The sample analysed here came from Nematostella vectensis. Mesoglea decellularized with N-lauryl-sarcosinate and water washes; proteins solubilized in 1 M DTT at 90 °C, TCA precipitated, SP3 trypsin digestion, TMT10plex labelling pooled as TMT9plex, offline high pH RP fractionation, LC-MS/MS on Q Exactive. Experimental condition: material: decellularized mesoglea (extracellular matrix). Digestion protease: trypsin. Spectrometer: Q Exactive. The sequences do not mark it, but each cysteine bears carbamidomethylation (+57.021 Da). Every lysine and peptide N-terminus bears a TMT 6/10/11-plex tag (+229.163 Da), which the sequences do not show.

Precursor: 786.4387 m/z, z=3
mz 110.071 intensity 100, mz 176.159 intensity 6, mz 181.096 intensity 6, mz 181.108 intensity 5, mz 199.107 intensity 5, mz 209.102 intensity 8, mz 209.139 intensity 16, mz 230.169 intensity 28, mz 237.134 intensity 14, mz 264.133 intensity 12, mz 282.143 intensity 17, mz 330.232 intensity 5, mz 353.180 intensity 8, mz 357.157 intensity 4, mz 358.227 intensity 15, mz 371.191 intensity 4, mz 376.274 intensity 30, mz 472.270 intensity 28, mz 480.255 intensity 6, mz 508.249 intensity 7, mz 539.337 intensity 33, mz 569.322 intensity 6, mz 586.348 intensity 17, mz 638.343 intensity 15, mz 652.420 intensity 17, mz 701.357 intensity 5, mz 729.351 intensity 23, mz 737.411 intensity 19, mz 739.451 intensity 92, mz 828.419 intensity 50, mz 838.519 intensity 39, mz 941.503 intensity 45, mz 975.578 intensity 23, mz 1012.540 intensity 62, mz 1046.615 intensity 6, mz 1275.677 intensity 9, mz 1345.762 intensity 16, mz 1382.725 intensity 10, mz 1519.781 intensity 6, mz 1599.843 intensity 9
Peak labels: 110.071 imm. H; 181.096 internal-PT-H2O; 181.108 internal-AH-CO; 199.107 internal-PT; 209.102 internal-AH; 209.139 internal-HV-CO; 230.169 whole tag; 237.134 internal-HV; 330.232 a1; 357.157 internal-PCV; 358.227 b1; 371.191 internal-APTT; 376.274 y1; 472.270 b2; 508.249 internal-PTTAH; 539.337 y2; 569.322 b3; 652.420 y3; 701.357 a4; 729.351 b4; 739.451 y4; 828.419 b5; 838.519 y5; 941.503 b6; 975.578 y6; 1012.540 b7; 1046.615 y7; 1345.762 y10; 1382.725 b11; 1519.781 b12
Call: QNPCVLAPTTAHVSLYK
Probability: 99%
Modified residues: only the fixed ones | Calculated monoisotopic mass: 2356.2979 Da | Explained intensity: 86% | Backbone bonds with an ion: 14 of 16 | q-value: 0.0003 | Neutral mass: 2356.294 Da | Stretches of unproven order: P8-T10